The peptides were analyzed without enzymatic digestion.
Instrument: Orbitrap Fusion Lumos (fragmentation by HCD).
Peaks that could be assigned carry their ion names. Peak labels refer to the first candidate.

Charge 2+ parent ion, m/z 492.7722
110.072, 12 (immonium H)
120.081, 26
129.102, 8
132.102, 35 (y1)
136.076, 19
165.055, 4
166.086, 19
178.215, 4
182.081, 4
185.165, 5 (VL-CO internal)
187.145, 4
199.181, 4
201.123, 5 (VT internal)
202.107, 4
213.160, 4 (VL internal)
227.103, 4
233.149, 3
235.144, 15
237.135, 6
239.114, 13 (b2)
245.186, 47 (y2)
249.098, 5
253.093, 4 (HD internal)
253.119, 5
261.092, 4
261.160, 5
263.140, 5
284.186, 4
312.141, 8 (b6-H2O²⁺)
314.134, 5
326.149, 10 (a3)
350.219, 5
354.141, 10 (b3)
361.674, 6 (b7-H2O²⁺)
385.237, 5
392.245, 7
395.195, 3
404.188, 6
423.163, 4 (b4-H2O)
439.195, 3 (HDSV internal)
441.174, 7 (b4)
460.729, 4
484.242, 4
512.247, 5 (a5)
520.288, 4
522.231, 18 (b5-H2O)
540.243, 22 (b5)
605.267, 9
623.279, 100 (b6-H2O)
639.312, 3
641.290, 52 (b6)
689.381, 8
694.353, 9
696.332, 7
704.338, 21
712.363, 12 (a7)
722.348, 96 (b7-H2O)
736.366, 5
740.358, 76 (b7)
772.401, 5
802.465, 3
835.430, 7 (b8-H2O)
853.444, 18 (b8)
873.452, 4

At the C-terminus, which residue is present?
L/I = leucine or isoleucine.

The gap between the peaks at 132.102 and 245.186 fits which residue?
The difference is 113.084, which corresponds to leucine or isoleucine (L/I), residue mass 113.084.

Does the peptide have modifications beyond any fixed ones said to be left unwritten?
No, there is none to report.

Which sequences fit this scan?
THDSVTVLL
P(correct): 99%